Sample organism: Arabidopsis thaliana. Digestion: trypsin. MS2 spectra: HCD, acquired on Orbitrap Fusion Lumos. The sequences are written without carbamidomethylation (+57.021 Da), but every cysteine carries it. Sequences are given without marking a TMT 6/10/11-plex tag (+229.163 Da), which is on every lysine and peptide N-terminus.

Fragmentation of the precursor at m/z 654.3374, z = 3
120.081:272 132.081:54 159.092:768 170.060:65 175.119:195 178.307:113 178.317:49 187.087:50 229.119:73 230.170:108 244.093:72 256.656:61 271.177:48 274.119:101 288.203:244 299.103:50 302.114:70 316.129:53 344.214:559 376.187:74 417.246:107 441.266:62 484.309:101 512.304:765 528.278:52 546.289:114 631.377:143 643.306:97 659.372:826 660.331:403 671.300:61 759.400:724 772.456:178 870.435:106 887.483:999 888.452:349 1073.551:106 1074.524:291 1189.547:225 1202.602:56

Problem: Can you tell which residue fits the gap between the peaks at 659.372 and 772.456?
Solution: A residue mass of 113.084, that of leucine or isoleucine (L/I), matches the observed gap of 113.084.

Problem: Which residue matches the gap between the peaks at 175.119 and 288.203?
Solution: Observed 113.084, residue mass 113.084, matched to leucine or isoleucine (L/I).

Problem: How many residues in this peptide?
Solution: The peptide is 14 residues long.

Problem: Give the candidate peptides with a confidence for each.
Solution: NPAFLDWEVNEELR - 99%

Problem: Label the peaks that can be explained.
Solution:
  175.119 y1
  288.203 y2
  417.246 y3
  546.289 y4
  660.331 y5
  759.400 y6
  1074.524 y8
  1189.547 y9
  344.214 b1
  441.266 b2
  512.304 b3
  659.372 b4
  772.456 b5
  887.483 b6
  1202.602 b8
  271.177 y2-NH3
  528.278 y4-H2O
  643.306 y5-NH3
  870.435 y7-H2O
  484.309 a3
  631.377 a4
  229.119 int. LD
  244.093 int. NE
  274.119 int. DW-CO
  302.114 int. DW
  316.129 int. WE
  376.187 int. FLD
  120.081 immonium F
  159.092 immonium W
  230.170 cleaved tag